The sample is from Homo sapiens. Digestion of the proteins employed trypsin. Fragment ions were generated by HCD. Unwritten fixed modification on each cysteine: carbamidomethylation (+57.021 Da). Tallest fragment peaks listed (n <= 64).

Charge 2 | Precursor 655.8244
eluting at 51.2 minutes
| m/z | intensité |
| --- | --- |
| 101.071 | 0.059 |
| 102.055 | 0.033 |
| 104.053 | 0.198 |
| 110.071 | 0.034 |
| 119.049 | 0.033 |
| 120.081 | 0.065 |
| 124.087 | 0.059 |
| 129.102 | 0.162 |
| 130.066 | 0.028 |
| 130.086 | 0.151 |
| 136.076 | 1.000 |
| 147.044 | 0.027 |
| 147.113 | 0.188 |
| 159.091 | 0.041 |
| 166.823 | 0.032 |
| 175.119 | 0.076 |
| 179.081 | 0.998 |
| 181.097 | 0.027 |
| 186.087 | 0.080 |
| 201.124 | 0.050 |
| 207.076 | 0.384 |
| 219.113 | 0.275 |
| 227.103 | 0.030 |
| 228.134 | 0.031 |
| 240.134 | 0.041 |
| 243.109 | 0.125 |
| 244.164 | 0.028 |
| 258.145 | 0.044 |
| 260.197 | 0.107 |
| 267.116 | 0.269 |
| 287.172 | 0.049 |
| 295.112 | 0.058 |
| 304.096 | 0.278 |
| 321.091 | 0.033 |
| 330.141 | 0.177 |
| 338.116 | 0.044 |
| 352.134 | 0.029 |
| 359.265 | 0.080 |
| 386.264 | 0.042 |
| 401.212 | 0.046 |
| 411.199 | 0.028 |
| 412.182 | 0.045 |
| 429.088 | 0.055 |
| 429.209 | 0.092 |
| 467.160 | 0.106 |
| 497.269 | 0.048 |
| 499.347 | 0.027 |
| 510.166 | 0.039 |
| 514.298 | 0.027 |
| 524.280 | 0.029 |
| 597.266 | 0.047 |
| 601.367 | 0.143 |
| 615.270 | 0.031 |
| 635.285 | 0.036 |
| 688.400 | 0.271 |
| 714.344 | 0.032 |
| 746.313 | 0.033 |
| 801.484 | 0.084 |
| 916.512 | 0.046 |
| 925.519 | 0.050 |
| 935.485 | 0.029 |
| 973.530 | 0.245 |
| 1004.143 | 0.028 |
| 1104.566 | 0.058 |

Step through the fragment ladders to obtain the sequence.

Given a precursor m/z of 655.8244 and a charge of 2+, the neutral mass equals 1309.634 Da.

Beginning at water plus a proton (19.018), read the y ions from the C-terminus:
y1 147.113: +128.095 = K
y2 260.197: +113.084 = L/I
y3 359.265: +99.068 = V
y(n) 601.367: +242.102 = perhaps N + Q (order unknown)
y(n) 688.400: +87.033 = S
y(n) 801.484: +113.084 = L/I
y(n) 916.512: +115.028 = D
y(n) 973.530: +57.018 = G
y(n) 1104.566: +131.036 = M
What is left from the last y ion to MH+: 206.08 = Y with the terminal +43.01

We read the b series from the N-terminus, starting from a proton (1.007):
b1 207.076: +206.069 = Y with the terminal +43.01
b2 338.116: +131.040 = M
b4 510.166: +172.050 = perhaps D + G (order unknown)

These singly charged ions give only part of the sequence: (+43.01)-YMGDLS[242.102]VLK. Each L may be isoleucine.

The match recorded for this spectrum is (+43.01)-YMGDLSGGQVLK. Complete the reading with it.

- GGQ: calculated 242.102, observed 242.102
Total: 1309.634 Da calculated, 1309.634 Da from the precursor.

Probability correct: 0.99
Peak labels: 101.071 -> imm. Q; 104.053 -> imm. M; 129.102 -> y1-H2O; 130.086 -> y1-NH3; 136.076 -> imm. Y; 147.113 -> y1; 179.081 -> a1; 186.087 -> int(GQ); 201.124 -> int(LS); 207.076 -> b1; 228.134 -> int(QV); 240.134 -> int(LSG-H2O); 243.109 -> int(GGQ); 258.145 -> int(LSG); 260.197 -> y2; 304.096 -> int(MGD); 330.141 -> int(SGGQ); 338.116 -> b2; 359.265 -> y3; 510.166 -> b4; 601.367 -> y6; 688.400 -> y7; 801.484 -> y8; 916.512 -> y9; 973.530 -> y10; 1104.566 -> y11